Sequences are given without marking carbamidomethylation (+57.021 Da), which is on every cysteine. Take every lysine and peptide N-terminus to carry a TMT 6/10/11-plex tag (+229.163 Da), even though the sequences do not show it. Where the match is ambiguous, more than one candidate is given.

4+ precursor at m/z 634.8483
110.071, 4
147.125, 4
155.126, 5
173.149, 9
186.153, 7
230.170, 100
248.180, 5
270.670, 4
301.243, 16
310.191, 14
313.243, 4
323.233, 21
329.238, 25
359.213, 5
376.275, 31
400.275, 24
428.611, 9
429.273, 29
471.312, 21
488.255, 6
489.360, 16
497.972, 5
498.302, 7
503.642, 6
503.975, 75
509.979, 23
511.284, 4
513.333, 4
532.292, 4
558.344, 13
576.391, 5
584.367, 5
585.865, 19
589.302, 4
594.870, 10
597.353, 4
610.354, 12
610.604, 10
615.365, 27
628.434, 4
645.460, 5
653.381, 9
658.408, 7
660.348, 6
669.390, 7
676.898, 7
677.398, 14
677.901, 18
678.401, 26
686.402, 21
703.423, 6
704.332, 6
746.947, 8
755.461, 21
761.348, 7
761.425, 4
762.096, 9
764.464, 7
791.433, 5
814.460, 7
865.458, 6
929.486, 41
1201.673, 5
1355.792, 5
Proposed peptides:
#1 VAASGAQDPEKS(ph)PDRLK: confident, 99%
Modified residues: phosphorylation on S12
Elemental formula: C98[13C]12H186N26[15N]3O36P
Calculated monoisotopic mass: 2535.3667 Da
Mass error: -1.0 ppm
Peak annotations:
| m/z | ion |
|---|---|
| 376.275 | y1 |
| 489.360 | y2 |
| 645.460 | y3 |
| 323.233 | y3 2+ |
| 429.273 | y5 2+ |
| 660.348 | y13 3+ |
| 329.238 | b1 |
| 400.275 | b2 |
| 471.312 | b3 |
| 558.344 | b4 |
| 615.365 | b5 |
| 686.402 | b6 |
| 814.460 | b7 |
| 929.486 | b8 |
| 628.434 | y3-NH3 |
| 755.461 | y9-H3PO4 2+ |
| 597.353 | b5-H2O |
| 791.433 | b12-H3PO4 2+ |
| 301.243 | a1 |
| 658.408 | a6 |
| 610.354 | prec-H3PO4 4+ |
| 230.170 | cleaved tag |
| 610.604 | prec-H3PO4 4+ isotope |

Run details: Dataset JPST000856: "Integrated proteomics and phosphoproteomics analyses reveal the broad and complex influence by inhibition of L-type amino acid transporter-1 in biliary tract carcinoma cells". The biological material was derived from Homo sapiens. Digested with trypsin. The experiment used Q Exactive as its mass spectrometer.